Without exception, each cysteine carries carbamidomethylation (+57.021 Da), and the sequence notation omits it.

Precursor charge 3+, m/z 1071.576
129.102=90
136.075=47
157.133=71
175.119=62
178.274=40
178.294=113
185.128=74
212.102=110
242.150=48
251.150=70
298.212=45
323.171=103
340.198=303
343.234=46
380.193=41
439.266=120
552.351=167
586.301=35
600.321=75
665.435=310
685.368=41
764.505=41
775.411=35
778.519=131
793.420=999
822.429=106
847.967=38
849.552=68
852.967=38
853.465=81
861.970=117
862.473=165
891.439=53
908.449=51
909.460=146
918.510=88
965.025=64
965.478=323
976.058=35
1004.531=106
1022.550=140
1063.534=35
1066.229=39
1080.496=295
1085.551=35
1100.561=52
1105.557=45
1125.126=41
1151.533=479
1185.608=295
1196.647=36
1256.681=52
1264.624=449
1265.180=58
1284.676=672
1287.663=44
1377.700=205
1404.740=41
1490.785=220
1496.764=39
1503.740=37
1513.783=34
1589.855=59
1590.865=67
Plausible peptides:
1) ALLQCVHSIYVPNKVLILADGDPSSFLSR: 99%
Elemental formula: C145H234N38O42S | Calculated mass: 3211.7064 Da | Backbone bonds with an ion: 18 of 28 | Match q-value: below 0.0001 | From protein: Spermatogenesis-associated protein 20 (Spata20, Q80YT5) | Position in protein: 721-749 | Observed mass: 3211.706 Da | Order not fixed by the main ion series: A1-L2, Q4-C5, P12-K14, D20-G21, P23-S28
Fragment assignments:
129.102=90 (?)
136.075=47 (imm(Y))
157.133=71 (a2)
175.119=62 (y1)
178.274=40 (?)
178.294=113 (?)
185.128=74 (b2)
212.102=110 (internal PN)
242.150=48 (internal LQ)
251.150=70 (?)
298.212=45 (b3)
323.171=103 (?)
340.198=303 (internal PNK)
343.234=46 (?)
380.193=41 (?)
439.266=120 (internal VPNK)
552.351=167 (internal PNKVL)
586.301=35 (b5)
600.321=75 (?)
665.435=310 (internal PNKVLI)
685.368=41 (b6)
764.505=41 (?)
775.411=35 (y7-H2O)
778.519=131 (?)
793.420=999 (y7)
822.429=106 (b7)
847.967=38 (?)
849.552=68 (?)
852.967=38 (b15-H2O²⁺)
853.465=81 (b15-NH3²⁺)
861.970=117 (b15²⁺)
862.473=165 (b15²⁺ M+1)
891.439=53 (?)
908.449=51 (y8)
909.460=146 (b8)
918.510=88 (b16²⁺)
965.025=64 (y18²⁺)
965.478=323 (?)
976.058=35 (?)
1004.531=106 (b9-H2O)
1022.550=140 (b9)
1063.534=35 (?)
1066.229=39 (?)
1080.496=295 (y10)
1085.551=35 (?)
1100.561=52 (?)
1105.557=45 (?)
1125.126=41 (?)
1151.533=479 (y11)
1185.608=295 (b10)
1196.647=36 (?)
1256.681=52 (a11)
1264.624=449 (y12)
1265.180=58 (?)
1284.676=672 (b11)
1287.663=44 (?)
1377.700=205 (y13)
1404.740=41 (?)
1490.785=220 (y14)
1496.764=39 (?)
1503.740=37 (?)
1513.783=34 (?)
1589.855=59 (y15)
1590.865=67 (y15 M+1)

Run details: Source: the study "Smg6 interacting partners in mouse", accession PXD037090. The sample derives from Mus musculus. Sample conditions: material: chromatoid body from testis; genotype: control (Smg6 floxed, Ngn3-Cre negative); extract: DDX4 immunoprecipitation (chromatoid body isolation). Protein digestion was performed with trypsin. Fragmentation: HCD; instrument: LTQ Orbitrap Elite.